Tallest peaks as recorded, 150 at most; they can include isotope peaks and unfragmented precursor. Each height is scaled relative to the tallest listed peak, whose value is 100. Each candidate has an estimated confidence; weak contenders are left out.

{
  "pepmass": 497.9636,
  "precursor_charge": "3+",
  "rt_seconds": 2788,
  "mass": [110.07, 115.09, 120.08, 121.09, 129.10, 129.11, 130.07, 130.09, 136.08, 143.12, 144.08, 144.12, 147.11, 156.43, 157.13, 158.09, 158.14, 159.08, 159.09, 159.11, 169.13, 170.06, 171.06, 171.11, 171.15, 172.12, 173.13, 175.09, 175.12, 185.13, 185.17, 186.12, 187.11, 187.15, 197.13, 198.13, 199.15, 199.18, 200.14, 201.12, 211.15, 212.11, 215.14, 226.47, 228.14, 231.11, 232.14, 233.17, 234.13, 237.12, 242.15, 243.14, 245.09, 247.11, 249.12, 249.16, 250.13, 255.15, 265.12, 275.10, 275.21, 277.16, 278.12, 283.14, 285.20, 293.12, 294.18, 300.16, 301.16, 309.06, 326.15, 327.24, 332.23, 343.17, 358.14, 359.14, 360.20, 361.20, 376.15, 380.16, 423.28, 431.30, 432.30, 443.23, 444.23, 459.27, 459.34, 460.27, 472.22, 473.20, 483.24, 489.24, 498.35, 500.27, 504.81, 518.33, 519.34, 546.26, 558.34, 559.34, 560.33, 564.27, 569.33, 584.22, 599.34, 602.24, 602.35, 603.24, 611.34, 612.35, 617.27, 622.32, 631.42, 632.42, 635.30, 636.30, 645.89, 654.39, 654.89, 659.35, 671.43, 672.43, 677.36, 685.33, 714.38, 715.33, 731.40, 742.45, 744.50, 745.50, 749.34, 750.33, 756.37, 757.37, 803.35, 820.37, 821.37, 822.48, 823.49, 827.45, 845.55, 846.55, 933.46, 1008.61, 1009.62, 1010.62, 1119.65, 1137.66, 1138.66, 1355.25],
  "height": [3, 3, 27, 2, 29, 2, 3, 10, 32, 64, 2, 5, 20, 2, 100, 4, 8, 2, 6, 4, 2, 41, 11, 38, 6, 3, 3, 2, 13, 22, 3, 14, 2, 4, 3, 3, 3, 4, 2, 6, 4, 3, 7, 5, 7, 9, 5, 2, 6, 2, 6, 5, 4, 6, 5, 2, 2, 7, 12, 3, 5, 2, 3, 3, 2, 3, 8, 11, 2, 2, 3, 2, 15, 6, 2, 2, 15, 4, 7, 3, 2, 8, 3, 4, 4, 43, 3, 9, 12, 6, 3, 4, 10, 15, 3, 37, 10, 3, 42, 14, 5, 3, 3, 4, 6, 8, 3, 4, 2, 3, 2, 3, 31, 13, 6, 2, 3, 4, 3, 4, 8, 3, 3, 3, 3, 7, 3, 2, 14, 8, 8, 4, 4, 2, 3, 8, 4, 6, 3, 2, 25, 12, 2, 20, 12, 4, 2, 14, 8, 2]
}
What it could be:
1. ALGIEYTIISVGKK	0.99
Chemical formula: C69H118N16O20 | Precursor mass error: -1.2 ppm | Explained intensity: 39% | Backbone bonds with an ion: 12 of 13 | Measured neutral mass: 1490.869 Da | Residues the ladder does not order: A1-L2
Peaks accounted for: y1 (147.11), y2 (275.21), y3 (332.23), y4 (431.30), y5 (518.33), y6 (631.42), y7 (744.50), y8 (845.55), y8^2 (423.28), y9 (1008.61), y9^2 (504.81), y10 (1137.66), y10^2 (569.33), y12^2 (654.39), b2 (185.13), b3 (242.15), y1-H2O (129.10), y1-NH3 (130.09), y10-H2O (1119.65), y10-H2O^2 (560.33), a2 (157.13), int. VGK (285.20), int. GIE (300.16), Y immonium (136.08), a2+i (158.14), int. GIE+i (301.16), y4+i (432.30), y5+i (519.34), y6+i (632.42), y12^2+i (654.89), y7+i (745.50), y8+i (846.55), y9+i (1009.62), y9+2i (1010.62)

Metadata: Digestion protease: trypsin. Peptides were fragmented with HCD.